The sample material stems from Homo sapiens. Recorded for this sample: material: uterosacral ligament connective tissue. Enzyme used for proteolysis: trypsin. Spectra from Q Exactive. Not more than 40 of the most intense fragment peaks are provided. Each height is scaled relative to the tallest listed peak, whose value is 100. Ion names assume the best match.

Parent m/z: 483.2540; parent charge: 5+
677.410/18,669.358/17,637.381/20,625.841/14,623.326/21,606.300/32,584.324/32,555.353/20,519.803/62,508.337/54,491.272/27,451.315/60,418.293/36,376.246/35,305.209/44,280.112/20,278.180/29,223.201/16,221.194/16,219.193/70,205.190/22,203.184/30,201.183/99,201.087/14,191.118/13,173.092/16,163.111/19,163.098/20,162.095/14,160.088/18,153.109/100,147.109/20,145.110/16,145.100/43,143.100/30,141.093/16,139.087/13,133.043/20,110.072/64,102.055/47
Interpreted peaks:
451.315 y1
508.337 y2
637.381 y3
376.246 b1
491.272 b2
606.300 b3
519.803 b4^2
584.324 b5^2
625.841 b6-H2O^2
102.055 Imm-E
133.043 Imm-C(cam)
305.209 intact tag
Leading candidate: (+304.21)-ADDK(+304.21)ETC(+57.02)FAEEGK(+304.21)
Confidence: confident, 99%
Modified residues: an iTRAQ 8-plex tag on the N-terminus, an iTRAQ 8-plex tag on K4, carbamidomethylation on C7 and an iTRAQ 8-plex tag on K13; Theoretical neutral mass: 2411.2407 Da; Precursor error: -2.9 ppm; Share of listed intensity explained: 35%; Bonds covered: 8 of 12; Protein's organism: Homo sapiens; Precursor neutral mass: 2411.234 Da; Order not shown by the fragments: T6-E10